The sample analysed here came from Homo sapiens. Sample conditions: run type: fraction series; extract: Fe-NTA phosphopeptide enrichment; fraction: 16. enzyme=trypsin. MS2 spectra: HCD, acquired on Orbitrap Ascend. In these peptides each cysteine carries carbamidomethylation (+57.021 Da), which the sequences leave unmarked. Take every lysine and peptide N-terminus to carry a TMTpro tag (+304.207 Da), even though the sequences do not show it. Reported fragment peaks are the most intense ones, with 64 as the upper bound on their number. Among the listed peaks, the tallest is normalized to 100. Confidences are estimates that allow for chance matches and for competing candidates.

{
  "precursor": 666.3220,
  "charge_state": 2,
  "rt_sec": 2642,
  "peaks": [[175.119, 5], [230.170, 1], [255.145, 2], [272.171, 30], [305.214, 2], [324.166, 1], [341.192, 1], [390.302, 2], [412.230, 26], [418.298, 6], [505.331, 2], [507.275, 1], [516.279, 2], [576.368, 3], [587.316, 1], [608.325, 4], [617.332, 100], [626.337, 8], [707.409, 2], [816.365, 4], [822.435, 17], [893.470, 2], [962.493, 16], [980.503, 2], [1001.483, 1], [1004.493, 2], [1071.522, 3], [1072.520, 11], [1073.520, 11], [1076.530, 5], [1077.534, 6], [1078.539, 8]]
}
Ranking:
* ISAMDAS[Phospho]PR	99%
Elemental formula: C46[13C]7H92N13[15N]2O20PS; Intensity explained: 77%; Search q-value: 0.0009
Matched peaks:
175.119	y1+
255.145	y2-NH3+
272.171	y2+
305.214	intact tag
341.192	y3-H3PO4+
390.302	a1+
412.230	y4-H3PO4+
418.298	b1+
505.331	b2+
576.368	b3+
617.332	precursor-H3PO4++
707.409	b4+
816.365	y8-H3PO4+
822.435	b5+
893.470	b6+
962.493	b7-H3PO4+